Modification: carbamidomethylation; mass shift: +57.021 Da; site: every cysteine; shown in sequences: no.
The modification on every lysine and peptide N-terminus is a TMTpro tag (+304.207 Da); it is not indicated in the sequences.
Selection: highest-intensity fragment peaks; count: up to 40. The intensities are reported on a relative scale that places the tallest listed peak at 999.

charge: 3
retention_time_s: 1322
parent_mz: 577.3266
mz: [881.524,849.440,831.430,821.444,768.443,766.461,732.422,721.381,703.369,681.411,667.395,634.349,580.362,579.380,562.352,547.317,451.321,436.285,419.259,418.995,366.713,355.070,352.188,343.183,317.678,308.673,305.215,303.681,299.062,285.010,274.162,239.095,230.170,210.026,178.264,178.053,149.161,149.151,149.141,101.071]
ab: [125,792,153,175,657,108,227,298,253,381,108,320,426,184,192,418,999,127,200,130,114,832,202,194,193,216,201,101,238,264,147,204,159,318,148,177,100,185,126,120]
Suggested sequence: NQSSQISTEK (firm)
PTMs: only the fixed ones
Formula: C60[13C]14H126N16[15N]4O26
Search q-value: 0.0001
Protein match: Rho-associated protein kinase 2 (Rock2, P70336)
Order not shown by the fragments: none
Fragment assignments: imm Q = 101.071 | cleaved tag = 305.215 | b_1 = 419.259 | y_1 = 451.321 | b_2 = 547.317 | y_2-H2O = 562.352 | y_2 = 580.362 | b_3 = 634.349 | y_3 = 681.411 | b_4-H2O = 703.369 | b_4 = 721.381 | y_4 = 768.443 | a_5 = 821.444 | b_5-H2O = 831.430 | b_5 = 849.440 | y_5 = 881.524

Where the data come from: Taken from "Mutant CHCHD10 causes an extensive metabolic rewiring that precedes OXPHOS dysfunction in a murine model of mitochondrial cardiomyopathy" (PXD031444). organism=Mus musculus. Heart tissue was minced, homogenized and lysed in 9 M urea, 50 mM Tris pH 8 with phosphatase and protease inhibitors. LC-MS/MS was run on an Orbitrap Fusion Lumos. Sample conditions: material: heart. Proteolysis was carried out with trypsin. Note that the data were acquired on Orbitrap Fusion Lumos with HCD fragmentation.